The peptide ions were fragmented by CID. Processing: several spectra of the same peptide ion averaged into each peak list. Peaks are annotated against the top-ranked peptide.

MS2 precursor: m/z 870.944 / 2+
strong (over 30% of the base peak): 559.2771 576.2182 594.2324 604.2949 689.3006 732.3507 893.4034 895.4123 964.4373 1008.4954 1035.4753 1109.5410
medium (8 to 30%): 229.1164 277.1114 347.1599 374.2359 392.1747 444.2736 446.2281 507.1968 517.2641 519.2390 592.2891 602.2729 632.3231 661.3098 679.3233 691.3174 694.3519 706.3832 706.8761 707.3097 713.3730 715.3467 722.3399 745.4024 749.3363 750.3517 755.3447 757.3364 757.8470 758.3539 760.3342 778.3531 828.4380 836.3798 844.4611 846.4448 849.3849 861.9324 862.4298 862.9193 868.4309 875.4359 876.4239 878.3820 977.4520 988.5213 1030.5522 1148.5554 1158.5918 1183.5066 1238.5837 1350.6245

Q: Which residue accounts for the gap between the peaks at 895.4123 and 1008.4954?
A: The gap comes to 113.0831. The residue that fits is leucine or isoleucine (L/I), residue mass 113.0841.

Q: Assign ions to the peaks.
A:
y8: 895.4123
y7: 732.3507
y6: 604.2949
y9: 1008.4954
y10: 1109.5410
precursor-H2O(2+)+i: 862.4298
b7: 846.4448
y13(2+)+i: 758.3539
b7-H2O: 828.4380
FEET internal: 507.1968
y13(2+): 757.8470
b5: 632.3231
precursor-H2O(2+)+2i: 862.9193
b3: 374.2359
y4: 446.2281
y3: 347.1599
y11: 1238.5837
precursor-H2O(2+): 861.9324
y13-NH3(2+): 749.3363
y5: 517.2641
LFEE internal: 519.2390
y8-NH3: 878.3820

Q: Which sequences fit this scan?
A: ILFEETLYQSAVDGR
Assignment confidence: firm
Alternative assignments: -

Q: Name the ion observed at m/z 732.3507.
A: You are looking at y7 at m/z 732.3507, which corresponds to the last 7 residues (QSAVDGR), charge 1+.

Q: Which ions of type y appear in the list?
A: y3, y4, y5, y6, y7, y8, y9, y10, y11 and y13.

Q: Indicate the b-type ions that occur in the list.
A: b3, b5 and b7.